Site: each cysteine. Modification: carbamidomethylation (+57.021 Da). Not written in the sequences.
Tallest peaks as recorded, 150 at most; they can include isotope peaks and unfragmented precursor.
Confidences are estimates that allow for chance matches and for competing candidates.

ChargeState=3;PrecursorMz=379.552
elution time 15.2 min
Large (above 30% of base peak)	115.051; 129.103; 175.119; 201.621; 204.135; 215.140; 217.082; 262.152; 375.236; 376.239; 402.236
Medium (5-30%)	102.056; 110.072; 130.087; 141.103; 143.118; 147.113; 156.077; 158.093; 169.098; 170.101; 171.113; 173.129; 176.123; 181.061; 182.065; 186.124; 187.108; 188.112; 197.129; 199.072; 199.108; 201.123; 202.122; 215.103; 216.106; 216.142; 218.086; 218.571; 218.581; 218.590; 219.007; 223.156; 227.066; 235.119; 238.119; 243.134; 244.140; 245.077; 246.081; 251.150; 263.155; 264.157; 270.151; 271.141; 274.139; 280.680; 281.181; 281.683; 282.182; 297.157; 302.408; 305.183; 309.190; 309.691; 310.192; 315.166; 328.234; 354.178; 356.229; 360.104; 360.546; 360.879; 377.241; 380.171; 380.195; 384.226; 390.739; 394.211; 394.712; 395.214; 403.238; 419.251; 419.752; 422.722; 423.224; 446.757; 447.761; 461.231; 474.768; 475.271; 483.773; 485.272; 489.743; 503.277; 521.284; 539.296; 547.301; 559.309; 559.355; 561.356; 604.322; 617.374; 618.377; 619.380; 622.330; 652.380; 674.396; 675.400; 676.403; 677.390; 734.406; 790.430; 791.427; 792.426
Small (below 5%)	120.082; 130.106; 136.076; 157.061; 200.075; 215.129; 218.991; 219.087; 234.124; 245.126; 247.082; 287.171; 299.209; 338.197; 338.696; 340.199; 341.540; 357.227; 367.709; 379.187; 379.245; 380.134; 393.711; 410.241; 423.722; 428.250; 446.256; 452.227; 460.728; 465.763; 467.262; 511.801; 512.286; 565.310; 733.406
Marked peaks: 147.113: y1; 204.135: y2; 305.183: y3; 402.236: y4; 201.621: y4 2+; 539.296: y5; 270.151: y5 2+; 652.380: y6; 447.761: y7 2+; 512.286: y8 2+; 243.134: b2; 485.272: b3; 467.262: b7 2+; 129.103: y1-H2O; 130.087: y1-NH3; 186.124: y2-H2O; 187.108: y2-NH3; 287.171: y3-H2O; 384.226: y4-H2O; 521.284: y5-H2O; 503.277: y8-H2O 2+; 215.140: a2; 622.330: EK[+114.0429]IH internal; 102.056: immonium E; 110.072: immonium H; 130.106: y1-H2O 13C; 188.112: y2-NH3 13C; 202.122: y4 2+ 13C; 216.142: a2 13C; 244.140: b2 13C; 403.238: y4 13C
Match: LEK[+114.0429]IHPTGK
P(correct): 0.99
Next best: n/a
Chemical formula: C50H85N15O15 | Calculated monoisotopic mass: 1135.6350 Da | Measured neutral mass: 1135.634 Da

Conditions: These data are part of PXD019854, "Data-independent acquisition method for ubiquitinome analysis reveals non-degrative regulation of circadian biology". In terms of species, the sample is from Homo sapiens. Sample details: strain: U2OS; material: cells; treatment: MG132 (proteasome inhibitor); dose: 10 µM; time: 4 h; medium: DMEM with 10% fetal bovine serum; extract: diGly (K-ε-GG) antibody enrichment; fraction: pool P2. Proteolytic enzyme: trypsin. Instrument = Q Exactive; fragmentation = HCD.